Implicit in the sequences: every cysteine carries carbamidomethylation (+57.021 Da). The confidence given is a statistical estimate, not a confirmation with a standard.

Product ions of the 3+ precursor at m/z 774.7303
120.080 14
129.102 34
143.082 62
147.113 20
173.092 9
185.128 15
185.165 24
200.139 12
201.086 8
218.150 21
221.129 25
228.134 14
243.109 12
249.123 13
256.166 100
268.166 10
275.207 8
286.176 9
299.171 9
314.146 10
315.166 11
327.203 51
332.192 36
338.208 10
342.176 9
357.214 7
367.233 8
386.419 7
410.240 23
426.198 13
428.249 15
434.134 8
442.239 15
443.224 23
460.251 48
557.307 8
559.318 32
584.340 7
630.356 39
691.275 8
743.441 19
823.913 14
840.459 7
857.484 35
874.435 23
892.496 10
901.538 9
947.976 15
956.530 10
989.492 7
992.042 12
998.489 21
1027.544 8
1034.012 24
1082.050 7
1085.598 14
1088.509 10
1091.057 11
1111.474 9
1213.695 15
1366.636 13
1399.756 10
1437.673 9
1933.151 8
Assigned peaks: 120.080 (imm F) | 129.102 (y1-H2O) | 143.082 (b1) | 147.113 (y1) | 173.092 (int AT) | 185.128 (int IA) | 200.139 (y2-H2O) | 218.150 (y2) | 221.129 (int TF-CO) | 228.134 (int NL) | 243.109 (int QN) | 249.123 (int TF) | 256.166 (b2) | 268.166 (int IAT-H2O) | 286.176 (int IAT) | 299.171 (int NLA) | 314.146 (int QNA) | 315.166 (y3-NH3) | 327.203 (b3) | 332.192 (y3) | 342.176 (int VQN) | 357.214 (int KEV) | 410.240 (b4-H2O) | 428.249 (b4) | 434.134 (int CSGE) | 442.239 (y4-H2O) | 443.224 (y4-NH3) | 460.251 (y4) | 557.307 (b5-H2O) | 559.318 (y5) | 630.356 (y6) | 743.441 (y7) | 823.913 (y15^2) | 840.459 (y8-NH3) | 857.484 (y8) | 874.435 (y16^2) | 947.976 (y17^2) | 989.492 (y18-H2O^2) | 998.489 (y18^2) | 1034.012 (y19^2) | 1082.050 (y20-NH3^2) | 1085.598 (y10) | 1213.695 (y11) | 1366.636 (b12) | 1399.756 (y13)
Best hit: [+43.0058]-VIATFTCSGEKEVNLAVQNAK (near certain, 99%)
Modifications: carbamylation on the N-terminus
Chemical formula: C99H164N28O34S
Precursor mass error: +0.2 ppm
Intensity explained: 83%
Measured neutral mass: 2321.169 Da

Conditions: Organism of origin: Homo sapiens. The sample: clinical group: histologically normal; time: fetal; material: ovary; extract: basic reversed-phase peptide fractionation; method: basic reversed-phase fractionation, LTQ Orbitrap Elite; fraction: 17. The protease used was trypsin. Fragmentation technique: HCD.